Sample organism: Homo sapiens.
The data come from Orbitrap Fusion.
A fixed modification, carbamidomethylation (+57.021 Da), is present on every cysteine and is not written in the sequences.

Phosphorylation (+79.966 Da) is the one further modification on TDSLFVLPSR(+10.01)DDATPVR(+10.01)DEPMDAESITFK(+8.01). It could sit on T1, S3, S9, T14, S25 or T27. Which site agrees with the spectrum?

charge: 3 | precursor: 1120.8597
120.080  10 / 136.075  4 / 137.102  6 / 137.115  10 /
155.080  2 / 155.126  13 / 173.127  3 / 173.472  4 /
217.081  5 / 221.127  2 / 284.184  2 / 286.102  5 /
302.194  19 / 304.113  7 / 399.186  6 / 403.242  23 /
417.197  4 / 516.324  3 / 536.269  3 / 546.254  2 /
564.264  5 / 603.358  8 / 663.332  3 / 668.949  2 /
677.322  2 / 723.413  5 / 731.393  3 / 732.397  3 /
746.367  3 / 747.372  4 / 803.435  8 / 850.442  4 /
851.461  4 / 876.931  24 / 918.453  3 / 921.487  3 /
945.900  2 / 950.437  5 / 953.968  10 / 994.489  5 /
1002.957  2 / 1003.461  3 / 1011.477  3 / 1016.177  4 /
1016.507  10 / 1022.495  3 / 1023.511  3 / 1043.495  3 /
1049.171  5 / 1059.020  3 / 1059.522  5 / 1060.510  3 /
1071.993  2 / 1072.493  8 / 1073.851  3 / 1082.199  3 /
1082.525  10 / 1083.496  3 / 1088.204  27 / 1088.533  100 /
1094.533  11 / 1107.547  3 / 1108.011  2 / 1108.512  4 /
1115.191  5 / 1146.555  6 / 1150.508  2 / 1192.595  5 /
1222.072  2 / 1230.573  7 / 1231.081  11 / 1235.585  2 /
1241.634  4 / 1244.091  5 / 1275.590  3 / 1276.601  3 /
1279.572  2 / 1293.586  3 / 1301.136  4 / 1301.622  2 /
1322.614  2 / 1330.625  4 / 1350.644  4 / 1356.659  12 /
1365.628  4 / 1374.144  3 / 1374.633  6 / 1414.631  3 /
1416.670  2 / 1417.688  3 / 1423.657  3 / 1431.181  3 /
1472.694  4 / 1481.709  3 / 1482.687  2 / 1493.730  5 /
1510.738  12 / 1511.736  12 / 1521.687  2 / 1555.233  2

Assigned site T14: TDSLFVLPSR(+10.01)DDAT(+79.97)PVR(+10.01)DEPMDAESITFK(+8.01). With the modification on T14 there is a fit to y17++ at 1002.957, b11+ at 1241.634 and b12+ at 1356.659; with it on S9 there is not. The modification must be on T14, not on S3, to fit b3+ at 304.113, b5+ at 564.264 and b12+ at 1356.659. Checked against y5+ at 603.358, y7+ at 803.435 and y15++ at 876.931: T14 fits, no fit for S25.

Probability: 0.99
Labelled peaks: precursor-H3PO4+++ isotope (1088.53) | precursor-H3PO4+++ (1088.20) | y15++ (876.93) | y3+ (403.24) | y2+ (302.19) | y1+ (155.13) | b14-H3PO4+ isotope (1511.74) | b12+ (1356.66) | b14-H3PO4+ (1510.74) | b22-H3PO4++ isotope (1231.08) | y17-H3PO4++ (953.97) | F immonium (120.08) | y1-H2O+ (137.12) | y5+ (603.36) | y7+ (803.44) | b3+ (304.11) | b22-H3PO4++ (1230.57) | b25-H3PO4++ isotope (1374.63) | y10+ (1146.56) | b4-H2O+ (399.19) | b2+ (217.08) | precursor-NH3+++ (1115.19) | b19-H3PO4++ isotope (1059.52) | b3-H2O+ (286.10) | y22-H3PO4++ (1244.09) | b5+ (564.26) | b18-H3PO4++ (994.49) | b24-H3PO4++ (1330.63) | b11+ (1241.63) | b19++ isotope (1108.51) | b4+ (417.20) | y25++ (1472.69) | y17++ isotope (1003.46) | b25-H3PO4++ (1374.14) | y6+ (732.40) | b18++ (1043.50) | b6+ (663.33) | b20-H3PO4++ (1107.55) | y4+ (516.32) | b19-H3PO4++ (1059.02) | y8+ (918.45) | a5+ (536.27) | y11+ isotope (1276.60) | y11+ (1275.59) | y18-H3PO4++ (1011.48) | y2-H2O+ (284.18) | b19++ (1108.01) | b5-H2O+ (546.25) | y17++ (1002.96) | b27-NH3++ (1521.69) | b22++ (1279.57)